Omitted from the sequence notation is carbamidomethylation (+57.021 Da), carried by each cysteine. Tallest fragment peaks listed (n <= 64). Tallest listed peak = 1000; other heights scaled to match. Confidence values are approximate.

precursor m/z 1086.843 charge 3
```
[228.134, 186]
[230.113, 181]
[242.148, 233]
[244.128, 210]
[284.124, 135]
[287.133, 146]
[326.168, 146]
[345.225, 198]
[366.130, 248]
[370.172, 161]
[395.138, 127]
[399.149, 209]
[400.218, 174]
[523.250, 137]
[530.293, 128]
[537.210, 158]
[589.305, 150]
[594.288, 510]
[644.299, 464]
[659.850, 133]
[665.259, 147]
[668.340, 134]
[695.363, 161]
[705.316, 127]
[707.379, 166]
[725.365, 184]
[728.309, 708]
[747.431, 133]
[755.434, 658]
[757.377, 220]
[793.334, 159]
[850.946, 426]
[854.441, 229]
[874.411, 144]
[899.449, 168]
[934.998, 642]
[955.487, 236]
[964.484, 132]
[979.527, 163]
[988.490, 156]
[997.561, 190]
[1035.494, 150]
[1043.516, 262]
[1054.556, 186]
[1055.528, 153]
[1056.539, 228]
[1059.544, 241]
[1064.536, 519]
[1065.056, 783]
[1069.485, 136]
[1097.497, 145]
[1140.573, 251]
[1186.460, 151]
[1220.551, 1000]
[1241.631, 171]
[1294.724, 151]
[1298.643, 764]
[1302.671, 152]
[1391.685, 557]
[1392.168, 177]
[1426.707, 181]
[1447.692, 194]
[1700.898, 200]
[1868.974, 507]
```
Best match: AYCAAQQYDDVVSFLTGQTGQTFLAQM[Oxidation]TK (confidence 0.90)
Molecular formula: C142H216N36O48S2
Monoisotopic mass: 3257.5009 Da
Explained intensity: 17%
Cleavages seen: 13 of 28
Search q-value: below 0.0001
From protein: 26S proteasome regulatory subunit Rpn6 N-terminal domain-containing protein (PTTT1_LOCUS39519, A0A8J9SF09)
Position in protein: 26-54
Species: Phaeodactylum tricornutum
Residues the ladder does not order: A1-C3, Y8-D10, V11-T16, G17-Q18, G20-Q21, Q26-K29
Fragment matches: y4 at 523.250, y5 at 594.288, y6 at 707.379, y7 at 854.441, y8 at 955.487, y10 at 1140.573, y11 at 1241.631, y13 at 1426.707, b3 at 395.138, b5 at 537.210, b6 at 665.259, b7 at 793.334, b10 at 1186.460, y5-CH4SO at 530.293

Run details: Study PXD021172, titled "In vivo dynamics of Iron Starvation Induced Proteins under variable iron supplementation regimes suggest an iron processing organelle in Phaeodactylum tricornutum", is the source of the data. The sample material stems from Phaeodactylum tricornutum. The peptides come from proteins digested with trypsin. Source instrument: Q Exactive Plus.